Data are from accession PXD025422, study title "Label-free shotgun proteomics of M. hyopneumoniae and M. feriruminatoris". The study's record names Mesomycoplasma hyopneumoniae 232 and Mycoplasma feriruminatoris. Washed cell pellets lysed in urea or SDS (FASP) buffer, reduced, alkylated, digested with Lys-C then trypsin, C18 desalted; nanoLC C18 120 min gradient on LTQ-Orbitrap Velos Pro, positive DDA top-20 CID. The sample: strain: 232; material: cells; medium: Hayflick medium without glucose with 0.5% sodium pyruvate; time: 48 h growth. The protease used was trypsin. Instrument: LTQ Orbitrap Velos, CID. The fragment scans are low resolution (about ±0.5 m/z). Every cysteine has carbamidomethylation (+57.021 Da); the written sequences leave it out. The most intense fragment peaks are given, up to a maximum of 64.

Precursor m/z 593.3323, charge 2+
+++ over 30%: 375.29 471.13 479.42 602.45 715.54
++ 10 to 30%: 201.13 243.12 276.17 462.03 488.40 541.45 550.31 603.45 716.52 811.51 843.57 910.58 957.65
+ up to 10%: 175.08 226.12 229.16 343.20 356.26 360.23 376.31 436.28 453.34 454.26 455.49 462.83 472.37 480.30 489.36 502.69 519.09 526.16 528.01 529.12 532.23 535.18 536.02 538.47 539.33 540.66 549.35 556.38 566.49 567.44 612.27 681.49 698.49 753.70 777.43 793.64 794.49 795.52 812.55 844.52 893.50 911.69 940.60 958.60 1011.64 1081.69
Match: DINQINIVTR
Confidence in the match: 0.99
Molecular formula: C50H88N16O17
Calculated mass: 1184.6513 Da
Bonds covered: 9 of 9
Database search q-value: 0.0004
Order taken from the database: none
Peak annotations:
602.45,y(5)
479.42,y(8)++
715.54,y(6)
471.13,b(4)
375.29,y(3)
957.65,y(8)
603.45,y(5) isotope
843.57,y(7)
811.51,b(7)
716.52,y(6) isotope
276.17,y(2)
488.40,y(4)
910.58,b(8)
201.13,a(2)
343.20,b(3)
556.38,a(5)
454.26,b(4)-NH3
958.60,y(8) isotope
940.60,y(8)-NH3
453.34,b(4)-H2O
794.49,b(7)-NH3
229.16,b(2)
567.44,b(5)-NH3
566.49,b(5)-H2O
893.50,b(8)-NH3
536.02,y(9)++
812.55,b(7) isotope
911.69,b(8) isotope
844.52,y(7) isotope
376.31,y(3) isotope
1011.64,b(9)
681.49,b(6)-NH3
795.52,b(7)-NH3 isotope
489.36,y(4) isotope
175.08,y(1)